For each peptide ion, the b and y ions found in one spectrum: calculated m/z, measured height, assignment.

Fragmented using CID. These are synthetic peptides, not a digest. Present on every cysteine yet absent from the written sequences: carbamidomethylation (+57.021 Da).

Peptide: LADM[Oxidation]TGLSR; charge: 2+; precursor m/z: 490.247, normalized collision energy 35
175.119 4 y1
185.128 20 b2
216.632 6 y4^2
262.151 18 y2
300.155 10 b3
340.673 2 y6^2
375.235 6 y3
398.187 45 y7^2
432.257 33 y4
433.705 22 y8^2
447.191 12 b4
533.304 30 y5
548.238 8 b5
605.260 3 b6
680.340 17 y6
718.344 8 b7
795.367 100 y7
805.376 3 b8
866.404 20 y8

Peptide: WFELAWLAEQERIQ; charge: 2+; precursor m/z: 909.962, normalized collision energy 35
260.160 4 y2
334.155 4 b2
416.262 26 y3
463.198 10 b3
545.304 23 y4
576.282 11 b4
586.807 6 y9^2
622.325 3 y10^2
647.319 19 b5
673.363 30 y5
678.867 4 y11^2
743.388 14 y12^2
780.386 100 b12^2
802.405 47 y6
816.923 11 y13^2
833.398 31 b6
836.928 67 b13^2
873.442 79 y7
946.482 31 b7
986.527 49 y8
1017.519 30 b8
1146.562 20 b9
1172.606 46 y9
1243.643 17 y10
1274.620 16 b10
1356.727 9 y11
1403.663 19 b11
1485.770 6 y12
1559.764 30 b12
1672.848 21 b13

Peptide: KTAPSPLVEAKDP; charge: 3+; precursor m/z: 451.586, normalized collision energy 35
199.624 2 b4^2
230.150 2 b2
231.098 9 y2
243.140 2 b5^2
280.140 6 y5^2
291.666 14 b6^2
301.187 6 b3
329.674 31 y6^2
348.208 23 b7^2
359.193 10 y3
386.216 9 y7^2
397.742 45 b8^2
398.240 29 b4
430.230 44 y4
434.742 11 y8^2
462.263 23 b9^2
478.258 2 y9^2
485.272 9 b5
497.782 16 b10^2
526.785 4 y10^2
559.272 60 y5
561.830 29 b11^2
582.325 6 b6
612.827 6 y12^2
619.343 100 b12^2
658.341 27 y6
695.409 39 b7
771.425 5 y7
794.477 8 b8
994.557 2 b10